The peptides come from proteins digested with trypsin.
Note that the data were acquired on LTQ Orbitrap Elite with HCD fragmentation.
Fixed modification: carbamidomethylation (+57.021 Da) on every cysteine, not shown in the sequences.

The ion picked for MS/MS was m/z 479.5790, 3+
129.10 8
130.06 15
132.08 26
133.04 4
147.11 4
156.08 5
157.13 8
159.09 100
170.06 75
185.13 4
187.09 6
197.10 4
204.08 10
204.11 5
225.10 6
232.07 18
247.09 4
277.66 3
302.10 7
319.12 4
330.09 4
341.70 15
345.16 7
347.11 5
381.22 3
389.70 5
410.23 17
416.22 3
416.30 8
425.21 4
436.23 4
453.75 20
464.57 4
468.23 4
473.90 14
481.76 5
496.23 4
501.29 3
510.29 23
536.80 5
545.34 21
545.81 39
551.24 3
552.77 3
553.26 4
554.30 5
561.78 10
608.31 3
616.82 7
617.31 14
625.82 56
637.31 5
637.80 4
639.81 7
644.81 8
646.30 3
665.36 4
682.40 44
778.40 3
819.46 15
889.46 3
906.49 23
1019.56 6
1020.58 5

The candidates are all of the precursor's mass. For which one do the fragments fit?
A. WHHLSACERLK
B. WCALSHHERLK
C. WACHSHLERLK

Option B. The b and y ions that match come to 4 for A, 14 for B and 6 for C.

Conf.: almost certain, 99%
Assignments: 129.10: y1-H2O, 133.04: immonium C(cam), 147.11: y1, 157.13: internal-AL-CO, 159.09: immonium W, 185.13: internal-AL, 197.10: internal-SH-CO, 204.08: internal-CA-CO, 225.10: internal-SH, 232.07: internal-CA, 319.12: a2, 341.70: y5²⁺, 345.16: internal-CAL, 347.11: b2, 410.23: y6²⁺, 416.30: y3, 453.75: y7²⁺, 473.90: p-NH3³⁺, 501.29: y8-H2O²⁺, 510.29: y8²⁺, 536.80: y9-H2O²⁺, 545.34: y4, 545.81: y9²⁺, 616.82: y10-H2O²⁺, 617.31: y10-NH3²⁺, 625.82: y10²⁺, 665.36: y5-NH3, 682.40: y5, 819.46: y6, 889.46: y7-NH3, 906.49: y7, 1019.56: y8